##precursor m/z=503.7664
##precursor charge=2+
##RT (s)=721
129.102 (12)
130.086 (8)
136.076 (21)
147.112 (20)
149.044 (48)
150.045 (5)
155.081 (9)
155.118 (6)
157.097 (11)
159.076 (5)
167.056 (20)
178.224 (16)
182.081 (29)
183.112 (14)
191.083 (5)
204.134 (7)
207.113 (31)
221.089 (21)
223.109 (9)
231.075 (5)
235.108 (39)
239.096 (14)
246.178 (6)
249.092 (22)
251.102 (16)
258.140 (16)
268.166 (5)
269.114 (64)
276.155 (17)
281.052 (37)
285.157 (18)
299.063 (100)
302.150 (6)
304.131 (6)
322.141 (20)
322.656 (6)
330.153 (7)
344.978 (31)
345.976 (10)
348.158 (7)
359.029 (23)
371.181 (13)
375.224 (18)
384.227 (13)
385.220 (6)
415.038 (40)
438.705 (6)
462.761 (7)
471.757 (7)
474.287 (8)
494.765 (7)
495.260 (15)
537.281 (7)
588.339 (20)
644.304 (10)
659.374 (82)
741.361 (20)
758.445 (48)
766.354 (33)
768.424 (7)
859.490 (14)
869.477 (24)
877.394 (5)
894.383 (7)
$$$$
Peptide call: M(+15.99)TVANVVEK, very strong
Modifications: oxidation on M1; Share of listed intensity explained: 30%; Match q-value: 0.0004; Observed mass: 1005.518 Da; Order taken from the database: none
Fragment annotation: 129.10 is y1-18, 130.09 is y1-17, 147.11 is y1, 231.08 is b2-18, 249.09 is b2, 258.14 is y2-18, 276.16 is y2, 285.16 is int. VAN, 330.15 is b3-18, 348.16 is b3, 375.22 is y3, 384.23 is int. VANV, 474.29 is y4, 494.77 is prec-18^2+, 495.26 is prec-17^2+, 588.34 is y5, 659.37 is y6, 758.45 is y7, 859.49 is y8

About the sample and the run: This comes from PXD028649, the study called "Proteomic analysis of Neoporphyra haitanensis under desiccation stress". Species: Pyropia haitanensis. Conditions of this sample: material: thalli; treatment: desiccation to 5% relative water content. The digestion used trypsin. The instrument in this experiment was Orbitrap Fusion Lumos; ions were fragmented by HCD.